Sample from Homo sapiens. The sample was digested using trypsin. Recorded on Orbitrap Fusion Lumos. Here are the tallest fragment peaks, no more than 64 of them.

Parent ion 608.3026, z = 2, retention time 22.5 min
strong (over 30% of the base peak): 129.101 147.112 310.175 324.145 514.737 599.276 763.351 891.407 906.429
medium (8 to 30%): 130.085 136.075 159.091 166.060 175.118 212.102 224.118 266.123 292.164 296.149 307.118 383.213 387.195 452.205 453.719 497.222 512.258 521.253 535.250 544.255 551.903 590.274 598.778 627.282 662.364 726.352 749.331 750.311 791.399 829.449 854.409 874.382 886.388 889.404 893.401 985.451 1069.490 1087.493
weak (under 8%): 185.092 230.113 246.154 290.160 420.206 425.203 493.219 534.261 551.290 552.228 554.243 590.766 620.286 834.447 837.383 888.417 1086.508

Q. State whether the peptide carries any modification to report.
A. No modification to report.

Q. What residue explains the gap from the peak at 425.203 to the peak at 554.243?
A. It works out to 129.040, which fits glutamate (E) (residue mass 129.043).

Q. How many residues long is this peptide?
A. Its length is 9 residues.

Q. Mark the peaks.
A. 129.101 (y1-18), 130.085 (y1-17), 136.075 (imm Y), 147.112 (y1), 292.164 (y2-18), 310.175 (y2), 425.203 (y3), 453.719 (b7^2), 534.261 (b4), 535.250 (b8^2), 554.243 (y4), 662.364 (b5), 791.399 (b6), 888.417 (b7-18), 889.404 (b7-17), 906.429 (b7), 1069.490 (b8)

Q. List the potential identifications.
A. REFTKEDYK (0.99)

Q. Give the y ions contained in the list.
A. y1, y2, y3 and y4.

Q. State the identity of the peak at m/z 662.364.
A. m/z 662.364: b5, the first 5 residues (REFTK), charge 1+.

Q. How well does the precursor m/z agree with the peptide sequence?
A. Computed m/z 608.3039, giving -2.1 ppm error.

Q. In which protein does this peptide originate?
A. UBX domain-containing protein 4 (UBXN4, Q92575), residues 369 to 377.